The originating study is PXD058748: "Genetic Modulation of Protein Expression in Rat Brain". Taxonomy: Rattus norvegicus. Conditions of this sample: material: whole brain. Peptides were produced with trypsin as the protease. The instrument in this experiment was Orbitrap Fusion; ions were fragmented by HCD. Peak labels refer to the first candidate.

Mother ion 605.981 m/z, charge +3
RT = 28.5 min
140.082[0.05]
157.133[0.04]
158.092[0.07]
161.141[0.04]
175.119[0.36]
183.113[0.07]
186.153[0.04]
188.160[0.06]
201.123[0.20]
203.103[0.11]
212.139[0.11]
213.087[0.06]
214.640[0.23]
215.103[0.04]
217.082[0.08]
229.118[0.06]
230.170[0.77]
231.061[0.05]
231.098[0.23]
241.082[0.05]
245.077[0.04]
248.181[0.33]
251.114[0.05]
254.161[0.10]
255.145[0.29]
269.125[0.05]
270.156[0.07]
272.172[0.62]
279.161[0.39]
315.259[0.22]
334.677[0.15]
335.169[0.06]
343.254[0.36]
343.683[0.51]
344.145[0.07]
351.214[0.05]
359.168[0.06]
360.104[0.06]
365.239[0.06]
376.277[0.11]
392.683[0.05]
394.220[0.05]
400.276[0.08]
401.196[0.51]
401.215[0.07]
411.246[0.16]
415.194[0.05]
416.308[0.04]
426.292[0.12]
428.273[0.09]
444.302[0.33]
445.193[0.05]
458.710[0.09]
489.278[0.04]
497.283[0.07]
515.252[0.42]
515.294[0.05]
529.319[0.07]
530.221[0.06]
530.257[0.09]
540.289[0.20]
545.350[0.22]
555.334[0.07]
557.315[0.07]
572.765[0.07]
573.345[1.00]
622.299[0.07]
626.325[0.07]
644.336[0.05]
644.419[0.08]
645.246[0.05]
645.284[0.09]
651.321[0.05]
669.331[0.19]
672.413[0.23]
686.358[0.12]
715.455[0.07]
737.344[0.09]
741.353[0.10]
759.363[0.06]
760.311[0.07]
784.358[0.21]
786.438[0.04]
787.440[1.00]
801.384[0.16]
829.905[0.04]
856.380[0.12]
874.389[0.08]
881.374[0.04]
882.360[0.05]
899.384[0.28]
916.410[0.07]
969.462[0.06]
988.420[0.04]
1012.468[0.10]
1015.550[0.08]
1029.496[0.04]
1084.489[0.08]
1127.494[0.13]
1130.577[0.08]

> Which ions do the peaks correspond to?
175.119 y1
272.172 y2
428.273 y3
214.640 y3^2
557.315 y4
279.161 y4^2
686.358 y5
343.683 y5^2
801.384 y6
401.196 y6^2
916.410 y7
458.710 y7^2
1029.496 y8
515.252 y8^2
572.765 y9^2
622.299 y10^2
737.344 y12^2
343.254 b1
444.302 b2
573.345 b3
672.413 b4
787.440 b5
1015.550 b7
1130.577 b8
158.092 y1-NH3
254.161 y2-H2O
255.145 y2-NH3
411.246 y3-NH3
540.289 y4-NH3
270.156 y4-H2O^2
669.331 y5-NH3
334.677 y5-H2O^2
335.169 y5-NH3^2
784.358 y6-NH3
392.683 y6-NH3^2
899.384 y7-NH3
1012.468 y8-NH3
1127.494 y9-NH3
426.292 b2-H2O
555.334 b3-H2O
315.259 a1
416.308 a2
545.350 a3
644.419 a4
201.123 internal-EV-CO
203.103 internal-TE-CO
213.087 internal-TE-H2O
215.103 internal-VD
217.082 internal-DE-CO
229.118 internal-EV
231.061 internal-DD
231.098 internal-TE
245.077 internal-DE
344.145 internal-EVD
360.104 internal-DDE
415.194 internal-EER
445.193 internal-TEVD
530.221 internal-DEER
230.170 intact tag

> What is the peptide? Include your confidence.
[+229.1629]-LTEVDIDDEERPR
Reliability: confident
Not ruled out: none